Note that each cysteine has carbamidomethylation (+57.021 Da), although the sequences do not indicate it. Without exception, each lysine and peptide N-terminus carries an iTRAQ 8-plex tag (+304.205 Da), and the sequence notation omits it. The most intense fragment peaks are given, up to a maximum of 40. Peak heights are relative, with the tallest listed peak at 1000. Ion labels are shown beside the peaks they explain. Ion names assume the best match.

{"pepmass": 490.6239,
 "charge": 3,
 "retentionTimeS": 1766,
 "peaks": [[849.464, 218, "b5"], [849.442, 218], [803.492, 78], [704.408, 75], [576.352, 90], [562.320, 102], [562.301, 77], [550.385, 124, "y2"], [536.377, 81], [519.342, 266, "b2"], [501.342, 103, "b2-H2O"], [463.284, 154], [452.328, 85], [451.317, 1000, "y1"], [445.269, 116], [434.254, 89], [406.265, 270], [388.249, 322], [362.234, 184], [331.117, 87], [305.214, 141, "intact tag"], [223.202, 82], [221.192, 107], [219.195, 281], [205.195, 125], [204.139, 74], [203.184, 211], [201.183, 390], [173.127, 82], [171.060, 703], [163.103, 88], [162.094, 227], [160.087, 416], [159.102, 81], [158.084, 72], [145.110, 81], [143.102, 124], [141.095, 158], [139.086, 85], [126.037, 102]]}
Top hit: LTTNDAVK
Match confidence: 90%
PTMs: only the fixed ones | Chemical formula: C50[13C]14H112N16[15N]2O20 | Calculated mass: 1468.8711 Da | Mass error: -14.4 ppm | Matched intensity: 25% | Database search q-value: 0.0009 | Protein's organism: Mus musculus | Precursor neutral mass: 1468.850 Da

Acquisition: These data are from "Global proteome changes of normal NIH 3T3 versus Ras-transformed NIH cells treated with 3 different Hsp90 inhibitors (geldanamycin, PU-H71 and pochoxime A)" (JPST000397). The sample is from Mus musculus. Protease used: trypsin. MS/MS acquired on TripleTOF 5600.